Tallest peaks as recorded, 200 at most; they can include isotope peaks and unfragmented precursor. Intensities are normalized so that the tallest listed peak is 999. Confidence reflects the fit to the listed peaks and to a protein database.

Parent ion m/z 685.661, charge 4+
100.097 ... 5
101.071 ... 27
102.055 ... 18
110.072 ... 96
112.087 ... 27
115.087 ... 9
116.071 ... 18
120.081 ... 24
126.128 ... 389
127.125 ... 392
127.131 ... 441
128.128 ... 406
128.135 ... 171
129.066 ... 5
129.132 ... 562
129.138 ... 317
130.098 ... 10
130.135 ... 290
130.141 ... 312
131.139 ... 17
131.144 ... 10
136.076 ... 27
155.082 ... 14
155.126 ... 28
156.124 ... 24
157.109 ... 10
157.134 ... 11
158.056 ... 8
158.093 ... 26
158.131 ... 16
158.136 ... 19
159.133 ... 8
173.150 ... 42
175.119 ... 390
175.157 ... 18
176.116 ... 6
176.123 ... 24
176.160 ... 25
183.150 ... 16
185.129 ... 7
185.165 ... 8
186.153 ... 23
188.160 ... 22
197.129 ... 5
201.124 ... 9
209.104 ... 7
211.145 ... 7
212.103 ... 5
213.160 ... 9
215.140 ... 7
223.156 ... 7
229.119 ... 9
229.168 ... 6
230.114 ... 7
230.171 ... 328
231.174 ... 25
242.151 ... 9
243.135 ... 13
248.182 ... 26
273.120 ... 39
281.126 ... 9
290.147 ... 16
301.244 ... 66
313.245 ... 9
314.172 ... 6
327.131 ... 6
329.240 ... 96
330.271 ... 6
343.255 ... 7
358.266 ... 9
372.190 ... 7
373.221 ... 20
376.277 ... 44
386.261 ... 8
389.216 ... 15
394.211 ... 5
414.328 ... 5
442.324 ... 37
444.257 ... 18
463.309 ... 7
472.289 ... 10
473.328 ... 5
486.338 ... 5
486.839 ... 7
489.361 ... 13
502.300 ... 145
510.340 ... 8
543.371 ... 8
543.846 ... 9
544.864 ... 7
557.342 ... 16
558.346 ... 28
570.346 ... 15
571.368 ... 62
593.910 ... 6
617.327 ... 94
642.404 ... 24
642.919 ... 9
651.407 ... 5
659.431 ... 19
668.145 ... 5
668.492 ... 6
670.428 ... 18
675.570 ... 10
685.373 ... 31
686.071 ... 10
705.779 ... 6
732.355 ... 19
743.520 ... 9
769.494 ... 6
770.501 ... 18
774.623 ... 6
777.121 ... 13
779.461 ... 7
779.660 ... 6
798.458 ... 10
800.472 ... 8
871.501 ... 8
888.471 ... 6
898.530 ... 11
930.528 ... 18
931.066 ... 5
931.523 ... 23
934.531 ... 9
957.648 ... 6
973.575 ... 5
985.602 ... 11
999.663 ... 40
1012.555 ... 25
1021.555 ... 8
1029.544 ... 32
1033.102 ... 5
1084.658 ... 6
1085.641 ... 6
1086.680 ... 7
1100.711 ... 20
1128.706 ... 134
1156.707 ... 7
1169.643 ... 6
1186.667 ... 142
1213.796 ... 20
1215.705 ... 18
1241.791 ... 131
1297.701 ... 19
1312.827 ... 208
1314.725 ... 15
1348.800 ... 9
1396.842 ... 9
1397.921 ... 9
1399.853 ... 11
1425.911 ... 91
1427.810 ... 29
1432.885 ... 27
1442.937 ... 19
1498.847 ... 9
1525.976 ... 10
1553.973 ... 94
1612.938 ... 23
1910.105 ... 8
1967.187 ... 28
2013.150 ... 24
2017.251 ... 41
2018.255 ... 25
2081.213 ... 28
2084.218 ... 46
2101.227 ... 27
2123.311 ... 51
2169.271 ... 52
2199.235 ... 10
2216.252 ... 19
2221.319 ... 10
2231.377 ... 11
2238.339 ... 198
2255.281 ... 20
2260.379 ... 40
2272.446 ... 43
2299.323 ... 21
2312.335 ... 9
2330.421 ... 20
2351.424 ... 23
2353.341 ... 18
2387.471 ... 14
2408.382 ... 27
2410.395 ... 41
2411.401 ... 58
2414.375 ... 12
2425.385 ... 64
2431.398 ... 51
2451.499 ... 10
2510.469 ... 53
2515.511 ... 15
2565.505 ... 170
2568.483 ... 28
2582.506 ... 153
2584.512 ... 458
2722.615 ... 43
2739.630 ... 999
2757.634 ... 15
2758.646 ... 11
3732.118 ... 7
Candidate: (+229.16)-VLEAK(+229.16)ELALQPK(+229.16)DDIVDR, probability 99%
Modified residues: a TMT 6/10/11-plex tag on the N-terminus, a TMT 6/10/11-plex tag on K5 and a TMT 6/10/11-plex tag on K12; Calculated mass: 2738.6151 Da; Share of listed intensity explained: 73%; Bond coverage: 16 of 17; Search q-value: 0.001; Measured neutral mass: 2738.615 Da; Order not shown by the fragments: P11-K12
Peak annotations: 101.071 (imm. Q); 102.055 (imm. E); 112.087 (imm. R-17); 126.128 (tag reporter); 127.125 (tag reporter); 127.131 (tag reporter); 128.128 (tag reporter); 128.135 (tag reporter); 129.132 (tag reporter); 129.138 (tag reporter); 130.135 (tag reporter); 130.141 (tag reporter); 131.139 (tag reporter); 131.144 (tag reporter); 157.109 (y1-18); 157.134 (int(LA-28)); 158.093 (y1-17); 175.119 (y1); 176.123 (y1 isotope); 185.129 (int(LA)); 185.165 (int(IV-28)); 201.124 (int(DI-28)); 213.160 (int(IV)); 215.140 (int(LE-28)); 229.119 (int(DI)); 230.171 (tag ion); 231.174 (tag ion isotope); 242.151 (int(LQ)); 243.135 (int(LE)); 273.120 (y2-17); 290.147 (y2); 301.244 (a1); 314.172 (int(LEA)); 329.240 (b1); 372.190 (y3-17); 389.216 (y3); 414.328 (a2); 442.324 (b2); 502.300 (y4); 543.371 (a3); 558.346 (int(EAK(+229.16))); 570.346 (int(PK(+229.16)D)); 571.368 (b3); 617.327 (y5); 642.404 (b4); 685.373 (int(PK(+229.16)DD)); 732.355 (y6); 798.458 (int(PK(+229.16)DDI)); 999.663 (b5); 1100.711 (a6); 1128.706 (b6); 1169.643 (y8-17); 1186.667 (y8); 1213.796 (a7); 1241.791 (b7); 1297.701 (y9-17); 1312.827 (b8); 1314.725 (y9); 1397.921 (a9); 1425.911 (b9); 1427.810 (y10); 1498.847 (y11); 1525.976 (a10); 1553.973 (b10); 2081.213 (y14-17); 2123.311 (b13); 2169.271 (y15); 2221.319 (b14-17); 2238.339 (b14); 2351.424 (b15); 2565.505 (b17); 2739.630 (prec)

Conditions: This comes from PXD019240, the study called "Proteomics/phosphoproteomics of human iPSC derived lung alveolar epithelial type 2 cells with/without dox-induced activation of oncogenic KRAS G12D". The sample was sourced from Homo sapiens. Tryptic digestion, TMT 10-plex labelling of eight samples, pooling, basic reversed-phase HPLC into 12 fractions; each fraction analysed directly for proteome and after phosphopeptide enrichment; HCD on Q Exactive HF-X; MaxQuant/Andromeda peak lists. Recorded for this sample: strain: iPSC line with NKX2-1 GFP and SFTPC tdTomato reporters; material: iPSC-derived alveolar epithelial type 2 cells; genotype: doxycycline-inducible KRAS G12D in AAVS1; extract: whole proteome; tmt mix: doxycycline vs vehicle. The peptides come from proteins digested with trypsin. For these measurements the instrument was Q Exactive HF-X. Where isotope peaks gave a fragment's charge, it was converted to its singly charged m/z.